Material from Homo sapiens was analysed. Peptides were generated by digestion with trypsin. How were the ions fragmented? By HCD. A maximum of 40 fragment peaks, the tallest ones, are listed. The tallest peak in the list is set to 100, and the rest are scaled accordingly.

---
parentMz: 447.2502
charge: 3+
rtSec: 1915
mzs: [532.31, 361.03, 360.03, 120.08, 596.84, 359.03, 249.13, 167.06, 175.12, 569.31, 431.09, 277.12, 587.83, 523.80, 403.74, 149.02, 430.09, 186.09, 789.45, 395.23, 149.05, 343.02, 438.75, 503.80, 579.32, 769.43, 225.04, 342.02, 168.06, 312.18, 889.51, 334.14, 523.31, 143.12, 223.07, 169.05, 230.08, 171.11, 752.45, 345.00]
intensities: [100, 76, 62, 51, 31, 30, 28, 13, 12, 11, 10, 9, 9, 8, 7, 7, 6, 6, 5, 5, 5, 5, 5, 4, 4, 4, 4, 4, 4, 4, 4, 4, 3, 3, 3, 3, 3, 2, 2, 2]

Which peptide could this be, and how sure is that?
FEGLSPLQRHR, probability 0.99

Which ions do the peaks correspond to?
* 120.08 = immonium F
* 143.12 = GL-CO internal
* 171.11 = GL internal
* 175.12 = y1
* 249.13 = a2
* 277.12 = b2
* 312.18 = y2
* 334.14 = b3
* 395.23 = y6-NH3^2
* 403.74 = y6^2
* 438.75 = y7-NH3^2
* 503.80 = y8^2
* 523.31 = y9-H2O^2
* 523.80 = y9-NH3^2
* 532.31 = y9^2
* 579.32 = y4-NH3
* 587.83 = y10-H2O^2
* 596.84 = y10^2
* 789.45 = y6-NH3

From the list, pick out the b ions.
b2 and b3.